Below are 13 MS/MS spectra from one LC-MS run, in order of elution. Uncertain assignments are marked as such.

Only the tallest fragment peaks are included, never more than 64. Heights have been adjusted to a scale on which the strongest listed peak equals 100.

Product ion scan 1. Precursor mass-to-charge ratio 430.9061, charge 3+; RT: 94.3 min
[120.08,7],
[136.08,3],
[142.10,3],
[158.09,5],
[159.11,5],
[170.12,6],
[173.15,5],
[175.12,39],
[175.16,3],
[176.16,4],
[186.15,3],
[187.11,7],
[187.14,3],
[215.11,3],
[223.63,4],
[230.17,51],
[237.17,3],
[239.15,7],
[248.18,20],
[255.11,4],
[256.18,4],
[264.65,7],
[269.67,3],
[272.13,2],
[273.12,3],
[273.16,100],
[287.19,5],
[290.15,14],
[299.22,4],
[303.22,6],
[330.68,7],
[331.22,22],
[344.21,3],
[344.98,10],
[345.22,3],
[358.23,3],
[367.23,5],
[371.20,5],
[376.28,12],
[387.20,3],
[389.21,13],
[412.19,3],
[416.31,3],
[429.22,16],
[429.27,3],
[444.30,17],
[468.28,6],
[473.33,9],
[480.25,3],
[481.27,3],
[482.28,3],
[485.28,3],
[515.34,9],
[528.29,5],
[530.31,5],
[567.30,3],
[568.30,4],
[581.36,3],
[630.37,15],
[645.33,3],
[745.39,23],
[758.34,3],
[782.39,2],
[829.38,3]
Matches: {"[+229.1629]-TLADDVRDR at M+1": "99%"}
Explained peaks: {"y1-NH3": 158.09, "y1": 175.12, "y3-NH3²⁺": 215.11, "y3²⁺": 223.63, "whole tag": 230.17, "int(VR)": 256.18, "y4-NH3²⁺": 264.65, "y2-H2O": 272.13, "y2-NH3": 273.12, "y4²⁺": 273.16, "y2": 290.15, "a1": 303.22, "y5²⁺": 330.68, "b1": 331.22, "int(DVR)": 371.20, "a2": 416.31, "y3-NH3": 429.22, "b2": 444.30, "y8²⁺": 480.25, "b3": 515.34, "y4-NH3": 528.29, "b4": 630.37, "b5": 745.39, "y6-NH3": 758.34, "y7-NH3": 829.38}

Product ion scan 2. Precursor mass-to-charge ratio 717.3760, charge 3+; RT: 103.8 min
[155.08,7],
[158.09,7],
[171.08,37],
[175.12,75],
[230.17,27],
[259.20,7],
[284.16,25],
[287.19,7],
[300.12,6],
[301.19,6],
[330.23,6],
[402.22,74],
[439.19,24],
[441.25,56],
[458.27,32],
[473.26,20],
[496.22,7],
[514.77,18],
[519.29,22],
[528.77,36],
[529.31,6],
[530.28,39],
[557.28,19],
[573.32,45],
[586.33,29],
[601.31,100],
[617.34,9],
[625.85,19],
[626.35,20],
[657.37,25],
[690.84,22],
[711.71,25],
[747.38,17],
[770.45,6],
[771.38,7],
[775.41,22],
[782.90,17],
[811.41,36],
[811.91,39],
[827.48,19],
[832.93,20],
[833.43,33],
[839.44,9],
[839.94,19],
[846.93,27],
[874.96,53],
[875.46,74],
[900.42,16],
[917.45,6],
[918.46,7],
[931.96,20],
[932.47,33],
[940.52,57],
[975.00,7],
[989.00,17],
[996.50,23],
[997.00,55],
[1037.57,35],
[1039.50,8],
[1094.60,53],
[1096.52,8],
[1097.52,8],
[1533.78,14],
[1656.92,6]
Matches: {"[+229.1629]-GDAGAP[+15.9949]GERGPP[+15.9949]GLAGAP[+15.9949]GLR": "75%"}
Explained peaks: {"int(GP)": 155.08, "y1-NH3": 158.09, "int(P[+15.9949]G)": 171.08, "y1": 175.12, "whole tag": 230.17, "a1": 259.20, "int(P[+15.9949]GL)": 284.16, "b1": 287.19, "int(P[+15.9949]GE)": 300.12, "b2": 402.22, "y4-NH3": 441.25, "y4": 458.27, "b3": 473.26, "y11²⁺": 519.29, "b9²⁺": 528.77, "y5": 529.31, "b4": 530.28, "b10²⁺": 557.28, "a5": 573.32, "y6": 586.33, "b5": 601.31, "y13-NH3²⁺": 617.34, "y13²⁺": 625.85, "y13²⁺ iso1": 626.35, "y7": 657.37, "b13²⁺": 690.84, "b14²⁺": 747.38, "y8": 770.45, "b7": 771.38, "y16²⁺": 775.41, "b15²⁺": 782.90, "b16²⁺": 811.41, "b16²⁺ iso1": 811.91, "y9": 827.48, "y18²⁺": 839.44, "b17²⁺": 846.93, "y19²⁺": 874.96, "y19²⁺ iso1": 875.46, "b8": 900.42, "b19²⁺": 931.96, "y20²⁺": 932.47, "y10": 940.52, "y11": 1037.57, "b9-NH3": 1039.50, "y12": 1094.60, "b10-NH3": 1096.52, "b10-NH3 iso1": 1097.52}

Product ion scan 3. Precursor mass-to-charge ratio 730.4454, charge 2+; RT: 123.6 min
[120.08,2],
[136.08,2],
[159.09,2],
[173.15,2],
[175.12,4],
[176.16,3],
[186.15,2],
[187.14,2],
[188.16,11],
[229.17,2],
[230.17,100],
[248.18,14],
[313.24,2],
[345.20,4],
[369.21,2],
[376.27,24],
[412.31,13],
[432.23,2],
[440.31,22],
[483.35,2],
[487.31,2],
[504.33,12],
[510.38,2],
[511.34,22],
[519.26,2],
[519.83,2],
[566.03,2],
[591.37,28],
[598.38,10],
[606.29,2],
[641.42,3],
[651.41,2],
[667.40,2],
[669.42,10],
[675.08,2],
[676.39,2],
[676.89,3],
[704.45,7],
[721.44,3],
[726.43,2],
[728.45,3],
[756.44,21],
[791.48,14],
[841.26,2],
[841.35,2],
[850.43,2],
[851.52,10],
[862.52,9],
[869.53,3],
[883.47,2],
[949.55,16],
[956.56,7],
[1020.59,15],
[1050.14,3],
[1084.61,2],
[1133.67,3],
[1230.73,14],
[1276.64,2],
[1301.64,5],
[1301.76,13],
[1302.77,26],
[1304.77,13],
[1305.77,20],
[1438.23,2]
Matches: {"[+229.1629]-PLASASISQK[+229.1629]": "99%"}
Explained peaks: {"whole tag": 230.17, "y1": 376.27, "a2": 412.31, "b2": 440.31, "a3": 483.35, "y2-NH3": 487.31, "y2": 504.33, "b3": 511.34, "y3": 591.37, "b4": 598.38, "a5": 641.42, "b5-H2O": 651.41, "b5": 669.42, "y4": 704.45, "precursor-H2O²⁺": 721.44, "a6": 728.45, "b6": 756.44, "y5": 791.48, "b7-H2O": 851.52, "y6": 862.52, "b7": 869.53, "y7": 949.55, "b8": 956.56, "y8": 1020.59, "b9": 1084.61, "y9": 1133.67}

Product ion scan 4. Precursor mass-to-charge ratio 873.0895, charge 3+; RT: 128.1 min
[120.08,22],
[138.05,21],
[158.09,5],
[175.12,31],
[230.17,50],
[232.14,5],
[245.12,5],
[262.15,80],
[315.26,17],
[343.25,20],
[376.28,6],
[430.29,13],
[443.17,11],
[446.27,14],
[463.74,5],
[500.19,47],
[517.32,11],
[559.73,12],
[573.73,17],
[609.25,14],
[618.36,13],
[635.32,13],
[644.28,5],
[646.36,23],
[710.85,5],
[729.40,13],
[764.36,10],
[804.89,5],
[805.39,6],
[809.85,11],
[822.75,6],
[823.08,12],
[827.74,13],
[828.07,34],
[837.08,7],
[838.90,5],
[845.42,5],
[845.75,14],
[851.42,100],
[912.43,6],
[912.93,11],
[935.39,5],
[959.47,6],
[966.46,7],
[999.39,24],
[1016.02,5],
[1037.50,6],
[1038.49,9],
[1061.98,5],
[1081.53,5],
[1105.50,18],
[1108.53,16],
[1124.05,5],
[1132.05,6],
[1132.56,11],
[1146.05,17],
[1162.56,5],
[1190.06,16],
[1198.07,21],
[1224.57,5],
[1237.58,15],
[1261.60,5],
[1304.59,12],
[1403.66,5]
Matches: {"[+229.1629]-LSSEM[+15.9949]NTSTVNSAREELMESR at M+1": "99%"}
Explained peaks: {"y1-NH3": 158.09, "y1": 175.12, "whole tag": 230.17, "y2-NH3": 245.12, "y2": 262.15, "a1": 315.26, "b1": 343.25, "b2": 430.29, "b3": 517.32, "a4": 618.36, "y5": 635.32, "b4": 646.36, "y12²⁺": 710.85, "b5-CH4SO": 729.40, "y6": 764.36, "y14²⁺": 804.89, "y14²⁺ iso1": 805.39, "precursor-CH4SO³⁺": 851.42, "y16²⁺": 912.43, "y16²⁺ iso1": 912.93, "b9-CH4SO": 1132.56, "y11-NH3": 1304.59, "y12-NH3": 1403.66}

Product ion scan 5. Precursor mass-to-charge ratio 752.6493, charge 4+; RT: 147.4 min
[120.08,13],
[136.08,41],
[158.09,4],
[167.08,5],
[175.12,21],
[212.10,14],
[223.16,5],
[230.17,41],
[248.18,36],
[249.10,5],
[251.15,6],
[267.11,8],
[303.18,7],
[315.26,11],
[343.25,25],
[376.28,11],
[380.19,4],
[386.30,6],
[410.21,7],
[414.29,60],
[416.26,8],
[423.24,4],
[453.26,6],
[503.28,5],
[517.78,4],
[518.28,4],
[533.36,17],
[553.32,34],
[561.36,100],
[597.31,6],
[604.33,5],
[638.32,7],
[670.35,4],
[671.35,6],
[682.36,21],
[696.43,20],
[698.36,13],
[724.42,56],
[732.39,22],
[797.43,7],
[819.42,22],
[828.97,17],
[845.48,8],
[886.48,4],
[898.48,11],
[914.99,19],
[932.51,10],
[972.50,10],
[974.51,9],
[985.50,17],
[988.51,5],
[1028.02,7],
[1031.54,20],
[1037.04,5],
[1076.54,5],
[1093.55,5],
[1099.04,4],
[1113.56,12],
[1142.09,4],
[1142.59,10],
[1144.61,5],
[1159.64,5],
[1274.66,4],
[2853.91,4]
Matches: {"[+229.1629]-LAFYPNQDGDILRDQVLHEHIQR at M+1": "99%"}
Explained peaks: {"F immonium": 120.08, "Y immonium": 136.08, "y1-NH3": 158.09, "y1": 175.12, "int(PN)": 212.10, "int(LH-CO)": 223.16, "whole tag": 230.17, "int(HE-H2O)": 249.10, "int(LH)": 251.15, "int(HE)": 267.11, "y2": 303.18, "a1": 315.26, "b1": 343.25, "int(LHE)": 380.19, "a2": 386.30, "y6²⁺": 410.21, "b2": 414.29, "y3": 416.26, "a3": 533.36, "y4": 553.32, "b3": 561.36, "y5": 682.36, "a4": 696.43, "b4": 724.42, "y6": 819.42, "y13²⁺": 828.97, "y14²⁺": 886.48, "y15²⁺": 914.99, "y7": 932.51, "y16²⁺": 972.50, "b15²⁺": 988.51, "y17-NH3²⁺": 1028.02, "y18²⁺": 1093.55, "y19²⁺": 1142.09, "y19²⁺ iso1": 1142.59, "y9": 1159.64, "y10": 1274.66}

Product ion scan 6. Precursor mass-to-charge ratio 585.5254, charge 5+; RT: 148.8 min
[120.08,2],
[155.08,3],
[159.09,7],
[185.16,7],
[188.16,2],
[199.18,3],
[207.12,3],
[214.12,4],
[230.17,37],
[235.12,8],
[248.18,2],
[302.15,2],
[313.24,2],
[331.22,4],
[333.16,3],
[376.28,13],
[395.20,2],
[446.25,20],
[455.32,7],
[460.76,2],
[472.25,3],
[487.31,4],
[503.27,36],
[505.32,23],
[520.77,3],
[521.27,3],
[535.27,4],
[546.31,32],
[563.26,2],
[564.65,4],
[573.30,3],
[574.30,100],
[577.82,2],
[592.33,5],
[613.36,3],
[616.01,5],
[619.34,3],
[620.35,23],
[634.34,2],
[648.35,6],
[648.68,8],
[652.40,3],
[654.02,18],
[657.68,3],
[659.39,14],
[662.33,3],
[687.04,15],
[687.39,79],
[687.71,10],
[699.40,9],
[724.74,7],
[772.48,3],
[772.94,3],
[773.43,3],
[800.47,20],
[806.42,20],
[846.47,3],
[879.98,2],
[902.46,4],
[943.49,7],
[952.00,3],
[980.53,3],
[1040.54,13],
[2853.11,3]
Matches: {"[+229.1629]-TDGALLVNAM[+15.9949]FFK[+229.1629]PHWDEK[+229.1629] at M+1": "85%"}
Explained peaks: {"F immonium": 120.08, "W immonium": 159.09, "int(PH-CO)": 207.12, "int(VN)": 214.12, "whole tag": 230.17, "int(PH)": 235.12, "b1": 331.22, "y1": 376.28, "y4-NH3²⁺": 395.20, "b2": 446.25, "int(K[+229.1629]P)": 455.32, "y5²⁺": 472.25, "y2-H2O": 487.31, "b3": 503.27, "y2": 505.32, "y6²⁺": 520.77, "y6²⁺ iso1": 521.27, "a4": 546.31, "y9³⁺": 564.65, "b4": 574.30, "y3": 620.35, "int(FFK[+229.1629])": 652.40, "a5": 659.39, "b5": 687.39, "y7²⁺": 699.40, "a6": 772.48, "y8²⁺": 772.94, "b6": 800.47, "y4": 806.42, "y9²⁺": 846.47, "y5": 943.49, "y6": 1040.54}

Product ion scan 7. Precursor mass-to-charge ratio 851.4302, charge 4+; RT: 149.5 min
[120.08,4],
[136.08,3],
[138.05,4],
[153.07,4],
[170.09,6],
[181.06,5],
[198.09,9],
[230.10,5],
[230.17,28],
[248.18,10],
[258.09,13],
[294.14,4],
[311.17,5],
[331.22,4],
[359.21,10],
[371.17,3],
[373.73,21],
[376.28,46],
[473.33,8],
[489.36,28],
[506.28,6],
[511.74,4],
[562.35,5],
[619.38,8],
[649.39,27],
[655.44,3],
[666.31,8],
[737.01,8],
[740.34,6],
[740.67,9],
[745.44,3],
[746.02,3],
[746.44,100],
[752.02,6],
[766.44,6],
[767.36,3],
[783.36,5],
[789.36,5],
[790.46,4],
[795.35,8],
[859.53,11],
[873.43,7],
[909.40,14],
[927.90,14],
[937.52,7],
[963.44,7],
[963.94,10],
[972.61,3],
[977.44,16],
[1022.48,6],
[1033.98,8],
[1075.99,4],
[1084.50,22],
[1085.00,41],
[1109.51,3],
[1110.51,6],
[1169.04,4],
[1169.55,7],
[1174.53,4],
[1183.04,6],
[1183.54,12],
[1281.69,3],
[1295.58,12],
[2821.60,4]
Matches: {"[+229.1629]-EFC[+57.0215]ENLSADC[+57.0215]RENVIM[+15.9949]SQILPC[+57.0215]IK[+229.1629] at M+2": "98%"}
Explained peaks: {"F immonium": 120.08, "int(PC[+57.0215]-CO)": 230.10, "whole tag": 230.17, "int(PC[+57.0215])": 258.09, "a1": 331.22, "b1": 359.21, "int(LPC[+57.0215])": 371.17, "y4²⁺": 373.73, "y1": 376.28, "y2": 489.36, "b2": 506.28, "y3": 649.39, "b3": 666.31, "y4": 746.44, "a4": 767.36, "b4": 795.35, "y5": 859.53, "b5": 909.40, "b13²⁺": 927.90, "y6": 972.61, "b14²⁺": 977.44, "b6": 1022.48, "b15²⁺": 1033.98, "b7": 1109.51, "b7 iso1": 1110.51, "b9": 1295.58}

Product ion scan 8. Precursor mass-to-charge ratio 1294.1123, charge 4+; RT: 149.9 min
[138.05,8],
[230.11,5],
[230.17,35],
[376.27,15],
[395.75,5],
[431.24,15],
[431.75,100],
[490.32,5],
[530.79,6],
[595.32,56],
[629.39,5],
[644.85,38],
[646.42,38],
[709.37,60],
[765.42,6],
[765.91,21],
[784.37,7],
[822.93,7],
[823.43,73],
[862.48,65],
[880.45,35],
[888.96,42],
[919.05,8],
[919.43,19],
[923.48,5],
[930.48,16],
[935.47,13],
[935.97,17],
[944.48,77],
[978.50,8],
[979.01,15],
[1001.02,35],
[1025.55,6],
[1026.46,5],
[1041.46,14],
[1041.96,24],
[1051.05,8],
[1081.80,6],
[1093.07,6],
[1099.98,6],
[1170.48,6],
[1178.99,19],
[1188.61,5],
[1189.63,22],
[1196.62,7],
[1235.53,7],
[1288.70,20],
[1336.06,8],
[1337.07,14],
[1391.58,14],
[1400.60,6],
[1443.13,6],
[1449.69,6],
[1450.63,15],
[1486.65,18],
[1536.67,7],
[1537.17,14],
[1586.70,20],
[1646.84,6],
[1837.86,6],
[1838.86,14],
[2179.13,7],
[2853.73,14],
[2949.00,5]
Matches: {"[+229.1629]-K[+229.1629]C[+57.0215]DPTEVELDNQIVTATQSNIC[+57.0215]DEDSATETC[+57.0215]YTYDRNK[+229.1629] at M+2": "65%", "[+229.1629]-K[+229.1629]C[+57.0215]DPTEVELDNQIVTATQSN[+0.9840]IC[+57.0215]DEDSATETC[+57.0215]YTYDRNK[+229.1629] at M+1": "15%", "[+229.1629]-K[+229.1629]C[+57.0215]DPTEVELDNQIVTATQ[+0.9840]SNIC[+57.0215]DEDSATETC[+57.0215]YTYDRNK[+229.1629] at M+1": "15%"}
Either deamidation, or the instrument picked a heavier isotope.
Explained peaks, assuming the first: {"int(TQ)": 230.11, "whole tag": 230.17, "y1": 376.27, "b3²⁺": 431.75, "y2": 490.32, "b5²⁺": 530.79, "b6²⁺": 595.32, "y3-NH3": 629.39, "b7²⁺": 644.85, "y3": 646.42, "b8²⁺": 709.37, "b9²⁺": 765.91, "b10²⁺": 823.43, "b3": 862.48, "b11²⁺": 880.45, "y13²⁺": 919.43, "b12-H2O²⁺": 935.47, "b12-NH3²⁺": 935.97, "b12²⁺": 944.48, "b13²⁺": 1001.02, "y6": 1025.55, "y15²⁺": 1041.46, "y15²⁺ iso1": 1041.96, "y17-NH3²⁺": 1170.48, "y17²⁺": 1178.99, "y7": 1188.61, "b6": 1189.63, "y18²⁺": 1235.53, "b7": 1288.70, "y20²⁺": 1336.06, "y21-NH3²⁺": 1391.58, "y9": 1449.69, "y22²⁺": 1450.63, "y24²⁺": 1536.67, "y24²⁺ iso1": 1537.17, "y13": 1837.86, "y13 iso1": 1838.86}

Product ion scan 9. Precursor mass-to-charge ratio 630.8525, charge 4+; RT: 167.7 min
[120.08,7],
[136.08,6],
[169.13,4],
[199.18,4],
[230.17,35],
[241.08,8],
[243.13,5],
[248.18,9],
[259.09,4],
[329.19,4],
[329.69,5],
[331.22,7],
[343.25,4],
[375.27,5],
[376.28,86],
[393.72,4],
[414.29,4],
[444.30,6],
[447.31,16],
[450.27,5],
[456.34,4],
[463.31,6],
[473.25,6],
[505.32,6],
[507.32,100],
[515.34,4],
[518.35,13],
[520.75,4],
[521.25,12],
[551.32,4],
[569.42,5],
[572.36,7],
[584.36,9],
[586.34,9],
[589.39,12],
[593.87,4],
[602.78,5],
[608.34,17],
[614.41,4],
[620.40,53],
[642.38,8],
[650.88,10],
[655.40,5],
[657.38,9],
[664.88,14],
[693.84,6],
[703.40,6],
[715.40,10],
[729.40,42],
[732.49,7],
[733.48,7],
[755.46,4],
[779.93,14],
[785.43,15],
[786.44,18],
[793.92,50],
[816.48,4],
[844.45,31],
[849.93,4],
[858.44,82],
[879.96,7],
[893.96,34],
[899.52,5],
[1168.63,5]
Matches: {"[+229.1629]-TLQMLRENLEEEAIIMK[+229.1629] at M+1": "99%"}
Explained peaks: {"whole tag": 230.17, "int(EE-H2O)": 241.08, "int(LE)": 243.13, "int(EE)": 259.09, "b1": 331.22, "y1": 376.28, "b2": 444.30, "y2": 507.32, "b7²⁺": 551.32, "b3": 572.36, "b8²⁺": 608.34, "y3": 620.40, "b9²⁺": 664.88, "b4": 703.40, "b10²⁺": 729.40, "y4": 733.48, "b11²⁺": 793.92, "b5": 816.48, "b12-NH3²⁺": 849.93, "b12²⁺": 858.44, "b13²⁺": 893.96}

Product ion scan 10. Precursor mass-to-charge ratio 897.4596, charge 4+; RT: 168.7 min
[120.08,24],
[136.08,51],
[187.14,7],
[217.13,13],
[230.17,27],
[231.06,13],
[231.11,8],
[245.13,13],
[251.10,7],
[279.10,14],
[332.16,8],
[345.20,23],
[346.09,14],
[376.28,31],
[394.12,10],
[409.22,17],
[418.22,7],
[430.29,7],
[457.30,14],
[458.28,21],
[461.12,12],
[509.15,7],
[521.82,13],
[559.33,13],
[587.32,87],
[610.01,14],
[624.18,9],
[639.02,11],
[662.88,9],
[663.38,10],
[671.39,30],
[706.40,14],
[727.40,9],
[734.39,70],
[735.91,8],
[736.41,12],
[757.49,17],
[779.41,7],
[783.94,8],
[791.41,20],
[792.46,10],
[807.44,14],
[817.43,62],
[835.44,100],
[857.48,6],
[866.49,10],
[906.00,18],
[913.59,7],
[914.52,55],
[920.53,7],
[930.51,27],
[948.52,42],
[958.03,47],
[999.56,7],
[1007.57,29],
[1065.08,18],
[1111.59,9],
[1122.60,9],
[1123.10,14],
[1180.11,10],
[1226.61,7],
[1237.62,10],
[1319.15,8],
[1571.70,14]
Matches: {"[+229.1629]-DLEFTIYDDDDVSPFLEGLEERPQRK[+229.1629] at M+2": "99%"}
Explained peaks: {"F immonium": 120.08, "Y immonium": 136.08, "int(PF-CO)": 217.13, "whole tag": 230.17, "int(DD)": 231.06, "int(PF)": 245.13, "int(YD-CO)": 251.10, "int(YD)": 279.10, "int(SPF)": 332.16, "b1": 345.20, "int(DDD)": 346.09, "y1": 376.28, "int(YDD)": 394.12, "a2": 430.29, "y5²⁺": 457.30, "b2": 458.28, "int(DDDD)": 461.12, "int(YDDD)": 509.15, "y6²⁺": 521.82, "a3": 559.33, "b3": 587.32, "y13³⁺": 610.01, "y14³⁺": 639.02, "y9-NH3²⁺": 662.88, "y9-NH3²⁺ iso1": 663.38, "y9²⁺": 671.39, "a4": 706.40, "y10-NH3²⁺": 727.40, "b4": 734.39, "y4": 757.49, "y11-NH3²⁺": 783.94, "y11²⁺": 792.46, "a5": 807.44, "b5-H2O": 817.43, "b5": 835.44, "y12-NH3²⁺": 857.48, "y13-NH3²⁺": 906.00, "y5": 913.59, "y13²⁺": 914.52, "a6": 920.53, "b6-H2O": 930.51, "b6": 948.52, "y14²⁺": 958.03, "y15²⁺": 1007.57, "y16²⁺": 1065.08, "b7": 1111.59, "y17²⁺": 1122.60, "y17²⁺ iso1": 1123.10, "y18²⁺": 1180.11, "b8": 1226.61, "y19²⁺": 1237.62, "y20²⁺": 1319.15, "b11": 1571.70}

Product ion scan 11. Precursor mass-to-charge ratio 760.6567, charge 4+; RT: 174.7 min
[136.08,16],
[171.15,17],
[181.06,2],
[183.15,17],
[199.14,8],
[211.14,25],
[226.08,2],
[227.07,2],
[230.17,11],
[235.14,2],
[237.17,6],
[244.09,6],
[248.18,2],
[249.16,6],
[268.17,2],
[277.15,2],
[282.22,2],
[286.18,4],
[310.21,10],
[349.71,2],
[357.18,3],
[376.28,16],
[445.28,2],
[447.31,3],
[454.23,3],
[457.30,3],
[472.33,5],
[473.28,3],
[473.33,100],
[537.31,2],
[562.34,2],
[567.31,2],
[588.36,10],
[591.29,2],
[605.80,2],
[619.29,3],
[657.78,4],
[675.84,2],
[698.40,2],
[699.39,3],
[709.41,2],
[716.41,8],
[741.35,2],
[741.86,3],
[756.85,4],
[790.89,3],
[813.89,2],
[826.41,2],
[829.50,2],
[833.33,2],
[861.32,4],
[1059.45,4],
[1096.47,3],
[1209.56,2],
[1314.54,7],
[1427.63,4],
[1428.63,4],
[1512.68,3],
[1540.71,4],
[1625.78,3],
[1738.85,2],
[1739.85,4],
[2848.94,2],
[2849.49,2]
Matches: {"VVSMDENFHPLNELIPLVYIQDPK[+229.1629]": "90%"}
Explained peaks: {"Y immonium": 136.08, "a2": 171.15, "int(PL-CO)": 183.15, "b2": 199.14, "int(PL)": 211.14, "int(EN-H2O)": 226.08, "whole tag": 230.17, "y2²⁺": 237.17, "int(EN)": 244.09, "int(YI-CO)": 249.16, "b3-H2O": 268.17, "int(YI)": 277.15, "b3": 286.18, "int(PLV)": 310.21, "y4-H2O²⁺": 349.71, "int(LNE)": 357.18, "y1": 376.28, "int(PLNE)": 454.23, "int(PLVY)": 473.28, "y2": 473.33, "y7-H2O²⁺": 537.31, "int(PLNEL)": 567.31, "y3": 588.36, "y4-H2O": 698.40, "y4-NH3": 699.39, "y4": 716.41, "b13²⁺": 756.85, "y5": 829.50, "b9": 1059.45, "b13": 1512.68, "b14": 1625.78, "b15": 1738.85, "b15 iso1": 1739.85}

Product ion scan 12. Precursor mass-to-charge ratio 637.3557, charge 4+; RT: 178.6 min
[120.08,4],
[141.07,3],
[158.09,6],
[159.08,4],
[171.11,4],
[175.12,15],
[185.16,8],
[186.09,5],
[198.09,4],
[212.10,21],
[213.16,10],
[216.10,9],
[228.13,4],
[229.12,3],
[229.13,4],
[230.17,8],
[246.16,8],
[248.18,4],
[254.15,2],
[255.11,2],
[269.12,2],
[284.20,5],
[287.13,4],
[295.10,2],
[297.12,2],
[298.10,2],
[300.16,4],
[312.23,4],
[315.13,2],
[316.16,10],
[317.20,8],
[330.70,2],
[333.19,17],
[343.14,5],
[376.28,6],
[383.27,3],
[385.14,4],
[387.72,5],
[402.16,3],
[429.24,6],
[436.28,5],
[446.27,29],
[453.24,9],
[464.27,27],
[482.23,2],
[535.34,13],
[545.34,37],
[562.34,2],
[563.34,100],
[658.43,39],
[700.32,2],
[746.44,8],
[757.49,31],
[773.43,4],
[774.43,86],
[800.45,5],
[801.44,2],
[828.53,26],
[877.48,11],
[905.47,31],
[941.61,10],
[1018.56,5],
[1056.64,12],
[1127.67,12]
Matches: {"[+229.1629]-SFVPNMIGGASQADLAVLVISAR at M+1": "99%"}
Explained peaks: {"F immonium": 120.08, "int(AS-H2O)": 141.07, "y1-NH3": 158.09, "int(AS)": 159.08, "int(IG)": 171.11, "y1": 175.12, "int(VL-CO)": 185.16, "int(GGA)": 186.09, "int(SQ-H2O)": 198.09, "int(PN)": 212.10, "int(VL)": 213.16, "int(SQ)": 216.10, "int(IGG)": 228.13, "int(DL)": 229.12, "y2-NH3": 229.13, "whole tag": 230.17, "y2": 246.16, "int(ASQ-H2O)": 269.12, "int(LAV)": 284.20, "int(ASQ)": 287.13, "int(ADL)": 300.16, "int(VLV)": 312.23, "int(QAD)": 315.13, "y3-NH3": 316.16, "b1": 317.20, "y3": 333.19, "int(PNM)": 343.14, "int(AVLV)": 383.27, "int(SQAD)": 402.16, "y4-NH3": 429.24, "a2": 436.28, "y4": 446.27, "b2": 464.27, "a3": 535.34, "y5": 545.34, "b3": 563.34, "y6": 658.43, "a5": 746.44, "y7": 757.49, "b5": 774.43, "y8": 828.53, "y18-H2O²⁺": 877.48, "b6": 905.47, "y9": 941.61, "b7": 1018.56, "y10": 1056.64, "y11": 1127.67}

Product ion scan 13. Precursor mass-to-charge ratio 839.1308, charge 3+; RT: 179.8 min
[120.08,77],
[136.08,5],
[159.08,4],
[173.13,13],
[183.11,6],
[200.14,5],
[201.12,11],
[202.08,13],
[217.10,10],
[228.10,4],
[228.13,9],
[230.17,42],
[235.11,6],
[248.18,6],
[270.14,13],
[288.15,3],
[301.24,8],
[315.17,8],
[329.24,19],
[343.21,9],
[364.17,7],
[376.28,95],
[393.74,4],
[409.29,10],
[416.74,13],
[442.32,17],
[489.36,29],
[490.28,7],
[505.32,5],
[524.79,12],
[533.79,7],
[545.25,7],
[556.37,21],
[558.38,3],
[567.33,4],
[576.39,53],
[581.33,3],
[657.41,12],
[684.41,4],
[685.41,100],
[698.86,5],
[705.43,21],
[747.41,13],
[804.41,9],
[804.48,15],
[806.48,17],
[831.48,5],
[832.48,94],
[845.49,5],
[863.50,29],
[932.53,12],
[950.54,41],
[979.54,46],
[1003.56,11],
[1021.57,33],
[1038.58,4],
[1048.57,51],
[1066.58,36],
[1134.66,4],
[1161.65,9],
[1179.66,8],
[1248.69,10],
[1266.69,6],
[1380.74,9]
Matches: {"[+229.1629]-VLNEFFSLSNLASGTESIK[+229.1629] at M+1": "99%"}
Explained peaks: {"F immonium": 120.08, "int(AS)": 159.08, "int(SL-CO)": 173.13, "int(SL-H2O)": 183.11, "int(LN-CO)": 200.14, "int(SL)": 201.12, "int(SN)": 202.08, "int(FS-H2O)": 217.10, "int(LN)": 228.13, "whole tag": 230.17, "int(FS)": 235.11, "int(SLS-H2O)": 270.14, "int(SLS)": 288.15, "a1": 301.24, "int(LSN)": 315.17, "b1": 329.24, "y1": 376.28, "b2": 442.32, "y2": 489.36, "b3": 556.37, "y3-H2O": 558.38, "y3": 576.39, "a4": 657.41, "b4": 685.41, "y4": 705.43, "a5": 804.48, "y5": 806.48, "b5": 832.48, "y6-H2O": 845.49, "y6": 863.50, "y7-H2O": 932.53, "y7": 950.54, "b6": 979.54, "y8-H2O": 1003.56, "y8": 1021.57, "a7": 1038.58, "b7-H2O": 1048.57, "b7": 1066.58, "y9": 1134.66, "b8-H2O": 1161.65, "b8": 1179.66, "y10": 1248.69, "b9": 1266.69, "b10": 1380.74}

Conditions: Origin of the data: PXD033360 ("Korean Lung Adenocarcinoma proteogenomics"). The sample analysed here came from Homo sapiens. Proteogenomic study of lung adenocarcinoma in never-smokers lacking EGFR and ALK alterations, integrating genome, transcriptome and TMT-based proteome and phosphoproteome of tumors and adjacent normal tissue. Tumors were classified into proliferation, immune, angiogenesis and metabolism subgroups with distinct outcomes. Each run is one high-pH fraction of a TMT 10-plex set mixing several patients' samples. Digestion of the proteins employed trypsin. The measurements used Q Exactive as the mass spectrometer and HCD for fragmentation.